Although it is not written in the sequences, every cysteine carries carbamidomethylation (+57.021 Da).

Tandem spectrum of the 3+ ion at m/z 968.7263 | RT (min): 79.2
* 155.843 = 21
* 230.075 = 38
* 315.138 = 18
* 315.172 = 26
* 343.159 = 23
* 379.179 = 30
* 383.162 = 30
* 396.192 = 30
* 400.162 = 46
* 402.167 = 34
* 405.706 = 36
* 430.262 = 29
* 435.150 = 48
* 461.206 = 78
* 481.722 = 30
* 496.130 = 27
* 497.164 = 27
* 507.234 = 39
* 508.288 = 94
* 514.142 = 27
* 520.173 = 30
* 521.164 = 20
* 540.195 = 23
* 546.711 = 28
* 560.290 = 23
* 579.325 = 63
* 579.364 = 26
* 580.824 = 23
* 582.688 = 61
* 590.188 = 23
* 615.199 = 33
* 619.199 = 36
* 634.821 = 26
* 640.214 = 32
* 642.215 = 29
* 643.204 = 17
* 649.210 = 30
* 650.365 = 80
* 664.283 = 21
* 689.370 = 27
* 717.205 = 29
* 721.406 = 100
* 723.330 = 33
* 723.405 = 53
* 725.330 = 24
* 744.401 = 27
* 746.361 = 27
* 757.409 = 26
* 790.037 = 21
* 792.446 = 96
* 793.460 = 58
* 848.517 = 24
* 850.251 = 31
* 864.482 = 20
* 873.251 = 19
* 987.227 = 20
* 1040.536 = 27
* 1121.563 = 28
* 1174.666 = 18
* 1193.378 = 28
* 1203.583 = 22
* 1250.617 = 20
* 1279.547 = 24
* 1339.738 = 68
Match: DNLYDEDDDDEGEEEEEAAAAAIGYR
ID confidence: strong
Not ruled out: -
Formula: C118H170N30O56
Share of listed intensity explained: 27%
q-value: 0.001
Protein match: NAD-dependent protein deacetylase sirtuin-1 (SIRT1, Q96EB6)
Residues: 118-143
Organism: Homo sapiens
Neutral mass: 2903.157 Da
Fragment matches: 721.406 y7, 792.446 y8, 508.288 y4, 650.365 y6, 579.325 y5, 230.075 b2, 1121.563 y11, 1193.378 b10-NH3, 315.172 a3, 343.159 b3, 1250.617 y12

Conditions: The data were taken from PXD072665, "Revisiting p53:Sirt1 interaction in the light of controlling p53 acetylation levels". The material is from Homo sapiens. Sample details: material: recombinant Sirt1; treatment: DSBU cross-linking; extract: AspN and trypsin digest. The sample was digested using trypsin.